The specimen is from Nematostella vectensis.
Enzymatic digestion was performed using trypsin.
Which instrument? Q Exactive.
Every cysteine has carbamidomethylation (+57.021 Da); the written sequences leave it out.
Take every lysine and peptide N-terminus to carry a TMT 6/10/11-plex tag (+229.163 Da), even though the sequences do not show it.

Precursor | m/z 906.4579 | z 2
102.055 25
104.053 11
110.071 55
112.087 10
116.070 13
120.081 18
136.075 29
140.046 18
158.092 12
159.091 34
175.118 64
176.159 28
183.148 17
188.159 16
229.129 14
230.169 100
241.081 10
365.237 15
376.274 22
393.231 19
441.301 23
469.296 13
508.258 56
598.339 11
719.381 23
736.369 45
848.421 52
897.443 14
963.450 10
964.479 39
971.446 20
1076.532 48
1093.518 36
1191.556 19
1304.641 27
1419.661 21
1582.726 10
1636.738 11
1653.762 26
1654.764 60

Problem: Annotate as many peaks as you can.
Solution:
- imm. E, 102.055
- imm. R-NH3, 112.087
- imm. Y, 136.075
- y1-NH3+, 158.092
- imm. W, 159.091
- y1+, 175.118
- y2-NH3+, 229.129
- intact tag, 230.169
- a1+, 365.237
- b1+, 393.231
- b2+, 508.258
- y6+, 719.381
- b4+, 736.369
- y7+, 848.421
- precursor-H2O++, 897.443
- y8+, 963.450
- b6+, 964.479
- y9+, 1076.532
- b7+, 1093.518
- y10+, 1191.556
- y11+, 1304.641
- y12+, 1419.661

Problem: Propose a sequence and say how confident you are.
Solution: YDIDLDEWSSIAR
Match probability: 99%

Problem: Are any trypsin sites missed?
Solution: No.

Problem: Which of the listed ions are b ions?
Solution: b1, b2, b4, b6 and b7.

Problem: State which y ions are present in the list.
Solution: y1, y6, y7, y8, y9, y10, y11 and y12.